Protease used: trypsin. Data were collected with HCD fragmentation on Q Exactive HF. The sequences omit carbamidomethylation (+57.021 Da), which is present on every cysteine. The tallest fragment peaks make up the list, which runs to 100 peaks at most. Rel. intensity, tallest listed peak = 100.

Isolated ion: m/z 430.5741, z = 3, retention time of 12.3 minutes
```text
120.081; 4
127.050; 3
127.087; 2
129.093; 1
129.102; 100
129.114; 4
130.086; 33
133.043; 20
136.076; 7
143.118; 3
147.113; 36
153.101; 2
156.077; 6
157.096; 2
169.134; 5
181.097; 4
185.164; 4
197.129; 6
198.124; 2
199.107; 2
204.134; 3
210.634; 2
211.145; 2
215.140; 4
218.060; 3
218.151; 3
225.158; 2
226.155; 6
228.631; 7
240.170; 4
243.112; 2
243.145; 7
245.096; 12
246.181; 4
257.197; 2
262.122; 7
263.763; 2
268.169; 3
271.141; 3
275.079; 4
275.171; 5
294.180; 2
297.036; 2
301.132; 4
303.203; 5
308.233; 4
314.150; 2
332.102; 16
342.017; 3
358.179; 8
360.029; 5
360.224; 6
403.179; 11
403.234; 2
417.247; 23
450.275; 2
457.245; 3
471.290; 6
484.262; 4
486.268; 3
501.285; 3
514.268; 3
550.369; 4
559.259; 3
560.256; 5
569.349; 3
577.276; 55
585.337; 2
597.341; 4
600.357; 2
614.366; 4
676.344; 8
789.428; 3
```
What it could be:
- KKPM(+15.99)LVCGGGVK [99%]
Elemental formula: C55H100N16O15S2; Calculated monoisotopic mass: 1288.6995 Da; Error: +0.7 ppm
Peak labels: y_1 147.11, y_2 246.18, y_3 303.20, y_4 360.22, y_5 417.25, y_6 577.28, y_7 676.34, y_8 789.43, b_2 257.20, b_2²⁺ 129.10, b_4 501.29, b_5 614.37, y_1-NH3 130.09, b_2-NH3 240.17, b_4-NH3 484.26, b_5-CH4SO 550.37, b_5-NH3 597.34, GV internal 157.10, CG internal 218.06, KP internal 226.16, PM(+15.99) internal 245.10, GGGV internal 271.14, CGG internal 275.08, CGGG internal 332.10, PM(+15.99)L internal 358.18, PM(+15.99)LV internal 457.25, Imm-C(cam) 133.04